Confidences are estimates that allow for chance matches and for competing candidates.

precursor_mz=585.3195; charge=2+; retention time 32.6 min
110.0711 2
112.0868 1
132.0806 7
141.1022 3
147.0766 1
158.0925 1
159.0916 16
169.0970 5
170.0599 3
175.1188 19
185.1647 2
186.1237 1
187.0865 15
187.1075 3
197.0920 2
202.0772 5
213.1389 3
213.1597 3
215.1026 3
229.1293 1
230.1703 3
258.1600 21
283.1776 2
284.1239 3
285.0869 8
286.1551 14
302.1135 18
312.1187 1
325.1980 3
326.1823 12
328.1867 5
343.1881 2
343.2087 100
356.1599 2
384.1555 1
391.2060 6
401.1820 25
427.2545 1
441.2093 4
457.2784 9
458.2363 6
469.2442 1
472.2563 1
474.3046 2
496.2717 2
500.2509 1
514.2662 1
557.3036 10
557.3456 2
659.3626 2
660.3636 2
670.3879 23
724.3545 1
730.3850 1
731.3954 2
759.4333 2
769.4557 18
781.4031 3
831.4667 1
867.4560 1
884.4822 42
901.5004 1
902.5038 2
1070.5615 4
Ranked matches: {"VWDVLVDPAR": "confident"}
Precursor mass error: +0.3 ppm | Intensity explained: 79% | Backbone bonds with an ion: 8 of 9 | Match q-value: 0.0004 | Residues whose order the peaks leave open: P8-A9
Peak identities:
175.1188  y(1)
343.2087  y(3)
458.2363  y(4)
557.3036  y(5)
670.3879  y(6)
769.4557  y(7)
884.4822  y(8)
1070.5615  y(9)
286.1551  b(2)
401.1820  b(3)
500.2509  b(4)
158.0925  y(1)-NH3
229.1293  y(2)-NH3
325.1980  y(3)-H2O
326.1823  y(3)-NH3
441.2093  y(4)-NH3
867.4560  y(8)-NH3
258.1600  a(2)
472.2563  a(4)
141.1022  int. PA-CO
169.0970  int. PA
185.1647  int. VL-CO
187.1075  int. DV-CO
213.1597  int. VL
215.1026  int. DV
284.1239  int. DPA
302.1135  int. WD
328.1867  int. DVL
427.2545  int. DVLV
514.2662  int. WDVL
112.0868  immonium R-NH3
159.0916  immonium W

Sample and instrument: This sample is of Chryseobacterium sp. P567 origin. Conditions of this sample: strain: WX1; material: cells; time: 24 h; medium: doxycycline degradation medium. Protein digestion was performed with trypsin. Instrument: Orbitrap Exploris 480; fragmentation: HCD.